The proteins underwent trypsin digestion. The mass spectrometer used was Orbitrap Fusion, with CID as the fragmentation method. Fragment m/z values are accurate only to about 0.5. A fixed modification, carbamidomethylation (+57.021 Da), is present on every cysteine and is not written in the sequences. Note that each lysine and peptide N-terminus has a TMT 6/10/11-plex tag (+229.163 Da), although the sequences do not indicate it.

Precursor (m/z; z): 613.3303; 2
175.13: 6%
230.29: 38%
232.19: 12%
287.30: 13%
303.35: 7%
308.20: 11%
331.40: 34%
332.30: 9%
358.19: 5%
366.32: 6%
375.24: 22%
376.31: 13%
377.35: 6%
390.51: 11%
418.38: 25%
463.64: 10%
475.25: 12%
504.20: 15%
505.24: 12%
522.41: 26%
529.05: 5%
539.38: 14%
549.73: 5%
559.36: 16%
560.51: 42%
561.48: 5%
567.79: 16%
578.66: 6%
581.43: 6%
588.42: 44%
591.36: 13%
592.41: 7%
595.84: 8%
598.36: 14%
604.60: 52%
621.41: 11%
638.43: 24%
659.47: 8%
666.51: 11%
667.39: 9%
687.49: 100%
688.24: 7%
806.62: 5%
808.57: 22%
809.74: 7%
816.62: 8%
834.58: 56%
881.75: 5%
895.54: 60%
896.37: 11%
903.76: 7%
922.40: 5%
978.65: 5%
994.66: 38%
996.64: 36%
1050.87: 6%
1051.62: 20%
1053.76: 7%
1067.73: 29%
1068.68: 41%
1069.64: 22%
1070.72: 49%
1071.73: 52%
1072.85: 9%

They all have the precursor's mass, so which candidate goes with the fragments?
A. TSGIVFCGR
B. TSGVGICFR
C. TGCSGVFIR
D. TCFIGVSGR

A
Count of matched b and y ions: 15 for A, 8 for B, 5 for C and 11 for D.

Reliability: 99%
Ions assigned:
175.13 y1+
232.19 y2+
303.35 a1+
331.40 b1+
375.24 y3-NH3+
390.51 a2+
418.38 b2+
475.25 b3+
522.41 y4-NH3+
539.38 y4+
588.42 b4+
604.60 prec-H2O++
621.41 y5-NH3+
638.43 y5+
659.47 a5+
687.49 b5+
806.62 a6+
808.57 y7+
809.74 y7+ 13C
816.62 b6-H2O+
834.58 b6+
895.54 y8+
896.37 y8+ 13C
994.66 b7+
1051.62 b8+